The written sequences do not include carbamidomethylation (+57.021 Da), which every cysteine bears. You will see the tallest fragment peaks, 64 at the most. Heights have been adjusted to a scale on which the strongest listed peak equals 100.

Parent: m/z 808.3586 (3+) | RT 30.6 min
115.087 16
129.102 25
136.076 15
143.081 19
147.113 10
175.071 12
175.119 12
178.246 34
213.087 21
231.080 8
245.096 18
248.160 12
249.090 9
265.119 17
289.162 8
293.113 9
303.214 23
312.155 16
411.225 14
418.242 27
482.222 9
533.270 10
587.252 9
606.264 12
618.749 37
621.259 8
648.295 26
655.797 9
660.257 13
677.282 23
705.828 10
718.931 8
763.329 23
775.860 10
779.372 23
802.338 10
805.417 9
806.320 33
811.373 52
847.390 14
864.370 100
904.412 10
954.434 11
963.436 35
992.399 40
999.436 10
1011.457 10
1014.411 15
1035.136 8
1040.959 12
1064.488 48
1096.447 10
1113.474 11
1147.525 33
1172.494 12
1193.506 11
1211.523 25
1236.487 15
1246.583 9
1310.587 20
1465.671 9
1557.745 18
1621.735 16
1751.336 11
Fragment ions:
ion	m/z
y1	147.11
y2	303.21
y3	418.24
y4	533.27
y5	648.30
y6	763.33
y7	864.37
y8	963.44
y8²⁺	482.22
y9	1064.49
y10	1211.52
y10²⁺	606.26
y11	1310.59
y11²⁺	655.80
y14	1621.74
y14²⁺	811.37
y17²⁺	954.43
y18²⁺	1011.46
b2	143.08
b9	802.34
b11	1014.41
b12	1113.47
y1-H2O	129.10
y10-CH4SO	1147.53
y10-H2O	1193.51
y11-CH4SO	1246.58
y14-CH4SO	1557.75
y14-CH4SO²⁺	779.37
b12-NH3	1096.45
a2	115.09
internal-PD	213.09
internal-M(ox)T-H2O	231.08
internal-M(ox)T	249.09
internal-PDV	312.16
internal-PDVV	411.23
Hits:
1. AAN(deam)SGNTNAPDVVM(ox)TVTDDDDRK, 0.90
Elemental formula: C95H155N29O43S
Calculated monoisotopic mass: 2422.0554 Da
Error: -0.6 ppm
Intensity explained: 63%
Measured neutral mass: 2422.054 Da
Order not fixed by the main ion series: N3-G5, T7-A9, P10-D11

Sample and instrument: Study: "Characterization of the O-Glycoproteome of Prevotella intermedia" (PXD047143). In terms of species, the sample is from Prevotella intermedia ATCC 25611 = DSM 20706. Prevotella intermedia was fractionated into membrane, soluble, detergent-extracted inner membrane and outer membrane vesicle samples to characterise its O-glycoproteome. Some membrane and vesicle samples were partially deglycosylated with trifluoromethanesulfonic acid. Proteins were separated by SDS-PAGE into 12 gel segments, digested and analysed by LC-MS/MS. Sample details: strain: ATCC 25611. Enzyme: trypsin. Instrument of acquisition: Orbitrap Fusion Lumos.